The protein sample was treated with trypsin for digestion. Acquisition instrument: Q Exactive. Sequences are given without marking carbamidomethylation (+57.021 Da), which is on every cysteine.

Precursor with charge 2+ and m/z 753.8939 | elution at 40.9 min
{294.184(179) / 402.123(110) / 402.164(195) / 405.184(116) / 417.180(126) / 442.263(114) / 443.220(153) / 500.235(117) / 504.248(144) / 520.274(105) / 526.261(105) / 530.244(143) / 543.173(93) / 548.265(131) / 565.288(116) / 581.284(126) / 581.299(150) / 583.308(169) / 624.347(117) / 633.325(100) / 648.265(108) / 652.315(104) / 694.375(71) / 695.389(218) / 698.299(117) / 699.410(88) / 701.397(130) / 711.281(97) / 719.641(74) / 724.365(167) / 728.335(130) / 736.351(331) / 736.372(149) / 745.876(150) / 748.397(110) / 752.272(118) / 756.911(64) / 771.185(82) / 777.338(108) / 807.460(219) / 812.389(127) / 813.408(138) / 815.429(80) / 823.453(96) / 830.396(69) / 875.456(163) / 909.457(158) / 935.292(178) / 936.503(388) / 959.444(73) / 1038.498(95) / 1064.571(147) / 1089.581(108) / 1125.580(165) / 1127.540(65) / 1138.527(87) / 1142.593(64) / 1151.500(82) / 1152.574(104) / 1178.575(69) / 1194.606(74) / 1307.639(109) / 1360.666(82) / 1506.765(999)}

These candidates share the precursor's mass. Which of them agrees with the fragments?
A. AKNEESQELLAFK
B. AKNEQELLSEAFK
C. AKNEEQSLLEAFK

B - AKNEQELLSEAFK. Matched b and y fragment ions: 5 for A, 10 for B and 6 for C.

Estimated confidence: 0.99
Ion assignments: 294.184 is y2, 443.220 is b4, 500.235 is internal EQEL, 581.299 is y5, 694.375 is y6, 807.460 is y7, 813.408 is b7, 909.457 is b8-NH3, 936.503 is y8, 1064.571 is y9, 1307.639 is y11, 1360.666 is b12